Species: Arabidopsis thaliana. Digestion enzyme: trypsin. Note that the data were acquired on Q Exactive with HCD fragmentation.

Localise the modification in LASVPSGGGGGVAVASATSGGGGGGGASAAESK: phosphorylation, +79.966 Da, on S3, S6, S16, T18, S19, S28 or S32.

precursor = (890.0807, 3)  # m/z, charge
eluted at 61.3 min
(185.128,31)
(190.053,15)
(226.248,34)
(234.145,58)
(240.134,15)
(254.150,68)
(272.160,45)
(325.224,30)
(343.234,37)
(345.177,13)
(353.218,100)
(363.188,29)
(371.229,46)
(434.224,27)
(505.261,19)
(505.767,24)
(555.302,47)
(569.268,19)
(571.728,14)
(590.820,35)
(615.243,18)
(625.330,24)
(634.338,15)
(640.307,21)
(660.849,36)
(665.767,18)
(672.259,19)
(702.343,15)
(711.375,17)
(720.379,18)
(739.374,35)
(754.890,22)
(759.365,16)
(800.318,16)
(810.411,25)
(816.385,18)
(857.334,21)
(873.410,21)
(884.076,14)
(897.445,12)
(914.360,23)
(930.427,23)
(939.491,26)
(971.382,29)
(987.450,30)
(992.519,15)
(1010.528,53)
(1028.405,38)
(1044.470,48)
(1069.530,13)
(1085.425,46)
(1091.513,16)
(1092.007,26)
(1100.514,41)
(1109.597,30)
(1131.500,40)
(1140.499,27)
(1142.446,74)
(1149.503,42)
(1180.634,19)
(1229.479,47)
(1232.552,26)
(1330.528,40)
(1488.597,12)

The modification lies on S28, hence LASVPSGGGGGVAVASATSGGGGGGGAS(+79.97)AAESK. Agreement with y2 at 234.145, y3 at 363.188 and y4 at 434.224 is found for S28 but not for S32. It is S28, and not S19, that fits y12 at 1028.405, y13 at 1085.425 and y14 at 1142.446. S28 fits y13 at 1085.425, y14 at 1142.446 and y15 at 1229.479; the alternative, T18, fails to.

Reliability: secure, 99%
Annotated peaks: 234.145 = y2 +SK, 363.188 = y3 +E, 434.224 = y4 +A, 505.261 = y5 +A, 672.259 = y6 +S(+79.97), 800.318 = y8 +GA, 857.334 = y9 +G, 914.360 = y10 +G, 971.382 = y11 +G, 1028.405 = y12 +G, 1085.425 = y13 +G, 1142.446 = y14 +G, 571.728 = y14^2, 1229.479 = y15 +S, 615.243 = y15^2, 1330.528 = y16 +T, 665.767 = y16^2, 1488.597 = y18 +SA, 1149.503 = y29^2, 185.128 = b2 +LA, 272.160 = b3 +S, 371.229 = b4 +V, 939.491 = b12, 1010.528 = b13 +A, 1109.597 = b14 +V, 1180.634 = b15 +A, 345.177 = y3-H2O, 702.343 = y8-H3PO4, 759.365 = y9-H3PO4, 816.385 = y10-H3PO4, 873.410 = y11-H3PO4, 930.427 = y12-H3PO4, 987.450 = y13-H3PO4, 1044.470 = y14-H3PO4, 1131.500 = y15-H3PO4, 1232.552 = y16-H3PO4, 1100.514 = y29-H3PO4^2, 1140.499 = y29-H2O^2, 254.150 = b3-H2O, 353.218 = b4-H2O, 992.519 = b13-H2O, 343.234 = a4, 884.076 = parent-H2O^3